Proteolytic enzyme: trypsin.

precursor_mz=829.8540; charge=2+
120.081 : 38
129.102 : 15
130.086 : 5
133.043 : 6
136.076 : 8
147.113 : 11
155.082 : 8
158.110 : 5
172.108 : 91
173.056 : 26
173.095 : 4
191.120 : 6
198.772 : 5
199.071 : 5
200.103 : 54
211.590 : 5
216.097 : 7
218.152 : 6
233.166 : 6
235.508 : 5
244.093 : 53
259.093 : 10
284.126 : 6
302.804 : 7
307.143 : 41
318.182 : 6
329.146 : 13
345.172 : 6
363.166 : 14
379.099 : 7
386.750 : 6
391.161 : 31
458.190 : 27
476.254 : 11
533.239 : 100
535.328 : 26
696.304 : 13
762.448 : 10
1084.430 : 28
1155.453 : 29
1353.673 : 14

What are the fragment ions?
{"120.08": "immonium F", "129.10": "y1-H2O", "130.09": "y1-NH3", "133.04": "immonium C(cam)", "136.08": "immonium Y", "147.11": "y1", "173.06": "b2", "216.10": "a3", "244.09": "b3", "307.14": "y2", "363.17": "a4", "391.16": "b4", "533.24": "y4", "696.30": "y5", "1084.43": "y8", "1155.45": "y9"}

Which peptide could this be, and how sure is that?
#1 N(+0.98)GAFLAC(+57.02)NNYPEC(+57.02)K | 98%

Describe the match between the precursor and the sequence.
The deviation from the calculated m/z of 829.8505 is +4.2 ppm.

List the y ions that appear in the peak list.
y1, y2, y4, y5, y8 and y9.

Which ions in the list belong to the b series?
b2, b3 and b4.

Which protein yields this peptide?
DNA topoisomerase 1 (topA, P55991, Helicobacter pylori), residues 630 to 643.